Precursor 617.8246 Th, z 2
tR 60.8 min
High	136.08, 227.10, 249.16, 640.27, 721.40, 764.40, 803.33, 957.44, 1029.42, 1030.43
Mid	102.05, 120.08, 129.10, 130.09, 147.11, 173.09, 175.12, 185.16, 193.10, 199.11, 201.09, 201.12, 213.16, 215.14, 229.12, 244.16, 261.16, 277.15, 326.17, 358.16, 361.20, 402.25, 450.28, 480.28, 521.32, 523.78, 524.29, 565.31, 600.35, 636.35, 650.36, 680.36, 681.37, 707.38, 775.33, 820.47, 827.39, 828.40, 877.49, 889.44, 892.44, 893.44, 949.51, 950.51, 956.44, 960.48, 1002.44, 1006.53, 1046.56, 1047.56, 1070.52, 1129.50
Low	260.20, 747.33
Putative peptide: VEEIGAAYGIGR
Probability correct: 99%
Close rivals: none
Mods: none
Elemental formula: C54H87N15O18
Precursor mass error: -0.6 ppm
Bond coverage: 8 of 11
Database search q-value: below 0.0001
Observed mass: 1233.635 Da
Residues the ladder does not order: V1-E2, G9-G11
Fragment matches: 102.05 [E immonium], 136.08 [Y immonium], 175.12 [y1+], 201.12 [a2+], 229.12 [b2+], 358.16 [b3+], 402.25 [y4+], 565.31 [y5+], 636.35 [y6+], 707.38 [y7+], 764.40 [y8+], 877.49 [y9+], 1006.53 [y10+]
Probably mixed in: YLEM[Oxidation]AEGYIK, charge 2, m/z 616.80; its peaks: 147.11 [y1+], 260.20 [y2+], 277.15 [b2+], 480.28 [y4+], 680.36 [y6+], 827.39 [y7+], 956.44 [y8+]

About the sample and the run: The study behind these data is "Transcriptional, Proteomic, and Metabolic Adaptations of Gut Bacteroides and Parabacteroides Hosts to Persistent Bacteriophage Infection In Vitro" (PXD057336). The proteins had been digested by trypsin. Acquisition: HCD on Orbitrap Exploris 480.